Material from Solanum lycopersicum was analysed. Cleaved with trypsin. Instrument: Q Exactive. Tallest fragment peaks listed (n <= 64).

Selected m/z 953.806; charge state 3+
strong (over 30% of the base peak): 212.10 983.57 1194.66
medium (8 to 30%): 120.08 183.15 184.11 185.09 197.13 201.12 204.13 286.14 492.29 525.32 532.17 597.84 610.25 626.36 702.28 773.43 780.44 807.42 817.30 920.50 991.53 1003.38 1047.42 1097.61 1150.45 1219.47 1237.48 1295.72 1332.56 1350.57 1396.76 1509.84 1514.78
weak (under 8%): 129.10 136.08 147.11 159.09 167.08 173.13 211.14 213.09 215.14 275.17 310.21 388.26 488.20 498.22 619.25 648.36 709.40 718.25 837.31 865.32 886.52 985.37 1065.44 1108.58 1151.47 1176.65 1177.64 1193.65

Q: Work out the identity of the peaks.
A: 120.08 is imm(F); 129.10 is y1-H2O; 147.11 is y1; 159.09 is imm(W); 173.13 is SI-CO internal; 183.15 is PI-CO internal; 184.11 is PN-CO internal; 185.09 is DP-CO internal; 197.13 is IT-H2O internal; 201.12 is SI internal; 204.13 is y2; 211.14 is PI internal; 212.10 is PN internal; 213.09 is DP internal; 215.14 is IT internal; 275.17 is y3; 286.14 is b3; 388.26 is y4; 492.29 is y9++; 498.22 is b5; 525.32 is y5; 532.17 is PDGM(+15.99)D internal; 597.84 is y11++; 626.36 is y6; 648.36 is y12++; 702.28 is b7; 709.40 is PIFTHL internal; 718.25 is PDGM(+15.99)DW internal; 773.43 is y7; 817.30 is b8; 886.52 is y8; 920.50 is y17-NH3++; 983.57 is y9; 985.37 is b9-H2O; 1003.38 is b9; 1097.61 is y10; 1150.45 is b10; 1176.65 is y11-H2O; 1177.64 is y11-NH3; 1194.66 is y11; 1219.47 is b11-H2O; 1237.48 is b11; 1295.72 is y12; 1332.56 is b12-H2O; 1350.57 is b12; 1396.76 is y13; 1509.84 is y14

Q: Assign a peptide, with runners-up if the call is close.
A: IGDPDGM(+15.99)DWFSIITTPNPIFTHLAGK
Match confidence: very high